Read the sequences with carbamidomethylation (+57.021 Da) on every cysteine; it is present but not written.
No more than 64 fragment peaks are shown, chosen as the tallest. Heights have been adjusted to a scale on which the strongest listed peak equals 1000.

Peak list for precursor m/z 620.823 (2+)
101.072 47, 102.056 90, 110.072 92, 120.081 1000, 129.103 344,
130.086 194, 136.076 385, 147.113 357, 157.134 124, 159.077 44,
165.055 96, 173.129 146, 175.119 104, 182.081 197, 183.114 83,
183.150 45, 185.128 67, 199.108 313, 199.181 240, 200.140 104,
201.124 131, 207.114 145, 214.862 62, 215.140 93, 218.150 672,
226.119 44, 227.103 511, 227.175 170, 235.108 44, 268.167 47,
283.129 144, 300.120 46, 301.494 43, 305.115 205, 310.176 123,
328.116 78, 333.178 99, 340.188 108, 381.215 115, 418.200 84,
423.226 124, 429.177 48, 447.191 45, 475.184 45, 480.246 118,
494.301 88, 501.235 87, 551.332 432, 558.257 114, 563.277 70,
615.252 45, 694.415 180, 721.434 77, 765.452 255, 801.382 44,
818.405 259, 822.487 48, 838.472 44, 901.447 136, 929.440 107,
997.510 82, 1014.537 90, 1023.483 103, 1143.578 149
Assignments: 101.072: imm Q, 102.056: a1, 129.103: y1-18, 130.086: y1-17, 147.113: y1, 199.108: a2, 200.140: y2-18, 201.124: y2-17, 218.150: y2, 227.103: b2, 340.188: b3, 423.226: b4-18, 997.510: y9-17, 1014.537: y9
Proposed sequence: EPITLQDPEAK, 65%; else PELHGQFLGDK, 5%
Neutral mass: 1239.631 Da

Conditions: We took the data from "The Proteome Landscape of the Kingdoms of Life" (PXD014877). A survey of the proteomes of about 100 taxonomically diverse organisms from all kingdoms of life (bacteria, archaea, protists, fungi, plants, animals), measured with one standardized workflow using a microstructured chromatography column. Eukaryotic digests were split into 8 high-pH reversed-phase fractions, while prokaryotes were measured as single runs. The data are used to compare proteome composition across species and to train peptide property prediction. Sample conditions: organism: Gallus gallus; fraction: high-pH fraction 7. Digestion protease: trypsin. Fragmentation was carried out by HCD, with Q Exactive as the instrument.